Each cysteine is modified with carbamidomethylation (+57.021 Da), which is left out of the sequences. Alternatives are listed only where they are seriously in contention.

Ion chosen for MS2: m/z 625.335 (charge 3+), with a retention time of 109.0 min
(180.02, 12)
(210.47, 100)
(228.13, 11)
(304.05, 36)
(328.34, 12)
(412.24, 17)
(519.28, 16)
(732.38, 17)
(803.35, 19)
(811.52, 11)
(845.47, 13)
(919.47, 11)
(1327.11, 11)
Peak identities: {"519.28": "y5", "732.38": "y7", "803.35": "b7", "845.47": "y8"}
Proposed sequence: IPDAYENLLLNVLSGDK (0.90)
Modifications: none | Calculated monoisotopic mass: 1872.9833 Da | Backbone bonds with an ion: 4 of 16 | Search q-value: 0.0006 | Taxon: Toxoplasma gondii | Residues whose order the peaks leave open: I1-N7, N11-V12, L13-K17

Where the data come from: Species of origin: Toxoplasma gondii. The proteins had been digested by trypsin. Instrument = Q Exactive HF.